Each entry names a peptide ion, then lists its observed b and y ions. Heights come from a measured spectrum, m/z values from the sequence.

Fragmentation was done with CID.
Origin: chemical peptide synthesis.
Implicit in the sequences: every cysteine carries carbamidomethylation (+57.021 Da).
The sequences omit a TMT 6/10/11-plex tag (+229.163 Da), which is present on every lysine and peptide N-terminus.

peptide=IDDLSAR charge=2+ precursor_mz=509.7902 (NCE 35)
175.119[8] <y1>;
246.156[1] <y2>;
333.188[1] <y3>;
343.254[4] <b1>;
446.272[100] <y4>;
458.281[27] <b2>;
561.299[24] <y5>;
573.308[100] <b3>;
676.326[8] <y6>;
686.392[10] <b4>;
773.424[12] <b5>;
844.461[12] <b6>

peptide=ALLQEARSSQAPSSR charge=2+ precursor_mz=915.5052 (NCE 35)
301.207[18] <b1>;
414.291[43] <b2>;
446.236[27] <y4>;
517.273[22] <y5>;
523.771[12] <y10^2>;
527.375[43] <b3>;
588.292[5] <y11^2>;
645.331[10] <y6>;
652.321[5] <y12^2>;
655.434[38] <b4>;
657.372[18] <b10^2>;
692.891[20] <b11^2>;
708.863[12] <y13^2>;
732.363[22] <y7>;
741.417[10] <b12^2>;
765.405[20] <y14^2>;
784.477[100] <b5>;
819.396[65] <y8>;
828.449[70] <b14^2>;
855.514[20] <b6>;
975.497[5] <y9>;
1011.615[27] <b7>;
1046.534[52] <y10>;
1098.647[10] <b8>;
1175.576[5] <y11>;
1185.679[15] <b9>;
1303.635[5] <y12>;
1313.737[27] <b10>;
1384.775[60] <b11>;
1529.803[2] <y14>;
1568.859[5] <b13>;
1655.891[45] <b14>

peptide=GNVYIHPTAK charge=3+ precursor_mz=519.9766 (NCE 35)
323.210[25] <y4^2>;
376.276[9] <y1>;
391.740[6] <y5^2>;
447.313[10] <y2>;
448.282[6] <y6^2>;
457.258[71] <b6^2>;
500.303[4] <b3>;
505.785[6] <b7^2>;
529.813[5] <y7^2>;
548.361[9] <y3>;
556.309[2] <b8^2>;
591.827[3] <b9^2>;
645.413[100] <y4>;
663.366[9] <b4>;
776.450[49] <b5>;
782.472[1] <y5>;
913.509[11] <b6>

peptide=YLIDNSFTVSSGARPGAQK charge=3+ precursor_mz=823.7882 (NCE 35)
288.189[2] <y3^2>;
316.700[2] <y4^2>;
365.226[11] <y5^2>;
376.276[15] <y1>;
393.234[19] <b1>;
443.277[2] <y6^2>;
478.796[8] <y7^2>;
504.334[5] <y2>;
506.318[24] <b2>;
507.306[7] <y8^2>;
550.822[4] <y9^2>;
575.371[6] <y3>;
594.338[7] <y10^2>;
619.402[15] <b3>;
632.393[5] <y4>;
643.873[6] <y11^2>;
694.396[8] <y12^2>;
729.446[49] <y5>;
734.429[55] <b4>;
767.931[10] <y13^2>;
811.447[6] <y14^2>;
848.472[9] <b5>;
868.468[100] <y15^2>;
870.960[15] <b14^2>;
885.547[2] <y6>;
919.486[2] <b15^2>;
925.982[37] <y16^2>;
935.504[9] <b6>;
947.997[2] <b16^2>;
956.584[5] <y7>;
982.524[41] <y17^2>;
983.515[9] <b17^2>;
1013.605[5] <y8>;
1039.066[42] <y18^2>;
1047.545[10] <b18^2>;
1082.572[5] <b7>;
1100.637[6] <y9>;
1183.620[4] <b8>;
1187.669[12] <y10>;
1282.688[2] <b9>;
1286.738[3] <y11>;
1369.720[2] <b10>;
1387.786[3] <y12>;
1534.854[2] <y13>;
1584.811[1] <b13>;
1621.886[1] <y14>

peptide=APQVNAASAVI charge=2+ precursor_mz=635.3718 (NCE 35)
881.504[50] <b7>;
1039.573[100] <b9>

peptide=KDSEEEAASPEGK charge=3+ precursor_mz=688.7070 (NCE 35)
281.674[2] <y3^2>;
330.200[12] <y4^2>;
351.731[14] <b2^2>;
373.716[4] <y5^2>;
376.276[7] <y1>;
433.297[11] <y2>;
444.753[2] <y7^2>;
459.768[6] <b4^2>;
509.274[2] <y8^2>;
524.290[7] <b5^2>;
562.340[5] <y3>;
573.796[3] <y9^2>;
587.428[2] <b1>;
588.811[24] <b6^2>;
624.330[42] <b7^2>;
659.393[100] <y4>;
702.455[5] <b2>;
703.364[42] <b9^2>;
739.346[1] <y12^2>;
746.425[21] <y5>;
751.891[5] <b10^2>;
789.487[3] <b3>;
816.412[7] <b11^2>;
817.462[17] <y6>;
844.923[4] <b12^2>;
888.499[5] <y7>;
918.530[2] <b4>;
1017.541[4] <y8>;
1047.572[2] <b5>;
1146.584[3] <y9>;
1176.615[2] <b6>;
1247.652[2] <b7>;
1318.689[2] <b8>;
1362.659[3] <y11>;
1405.721[2] <b9>

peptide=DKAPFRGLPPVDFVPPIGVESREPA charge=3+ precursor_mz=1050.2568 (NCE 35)
345.197[3] <b1>;
527.780[1] <y10^2>;
559.283[7] <y5>;
576.306[9] <y11^2>;
587.361[2] <b6^2>;
615.872[2] <b7^2>;
672.414[5] <b8^2>;
688.326[1] <y6>;
702.455[2] <b2>;
720.940[2] <b9^2>;
769.466[2] <b10^2>;
773.492[4] <b3>;
787.394[1] <y7>;
819.001[3] <b11^2>;
844.416[5] <y8>;
854.949[1] <y16^2>;
870.545[1] <b4>;
876.514[100] <b12^2>;
903.475[6] <y17^2>;
950.048[19] <b13^2>;
957.500[4] <y9>;
960.017[1] <y18^2>;
988.528[23] <y19^2>;
999.582[44] <b14^2>;
1017.613[21] <b5>;
1054.553[2] <y10>;
1151.605[41] <y11>;
1173.714[1] <b6>;
1181.688[2] <b18^2>;
1188.639[4] <y22^2>;
1224.158[3] <y23^2>;
1230.736[2] <b7>;
1250.674[3] <y12>;
1295.744[9] <b20^2>;
1343.820[7] <b8>;
1397.742[34] <y13>;
1402.787[7] <y24^2>;
1440.873[1] <b9>;
1512.769[2] <y14>;
1752.021[1] <b12>;
1805.943[3] <y17>;
1998.158[4] <b14>

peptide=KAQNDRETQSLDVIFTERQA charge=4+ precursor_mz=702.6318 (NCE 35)
329.736[1] <b2^2>;
374.215[3] <y3>;
376.190[2] <y6^2>;
393.766[1] <b3^2>;
503.257[5] <y4>;
508.300[5] <b5^2>;
510.619[1] <b9^3>;
539.780[6] <y9^2>;
577.325[4] <b11^3>;
586.351[4] <b6^2>;
587.428[7] <b1>;
596.322[2] <y10^2>;
598.311[3] <y15^3>;
604.305[17] <y5>;
615.667[100] <b12^3>;
636.653[2] <y16^3>;
639.838[7] <y11^2>;
648.690[76] <b13^3>;
650.872[2] <b7^2>;
658.465[16] <b2>;
674.668[5] <y17^3>;
686.385[37] <b14^3>;
717.354[1] <y18^3>;
735.407[9] <b15^3>;
751.373[35] <y6>;
754.391[2] <y13^2>;
765.425[3] <b9^2>;
769.090[4] <b16^3>;
786.524[2] <b3>;
808.941[5] <b10^2>;
812.104[2] <b17^3>;
864.457[22] <y7>;
865.484[12] <b11^2>;
896.963[2] <y15^2>;
900.567[1] <b4>;
906.824[3] <b19^3>;
922.997[39] <b12^2>;
963.526[8] <y8>;
972.531[29] <b13^2>;
1015.594[2] <b5>;
1029.073[5] <b14^2>;
1078.553[4] <y9>;
1102.607[2] <b15^2>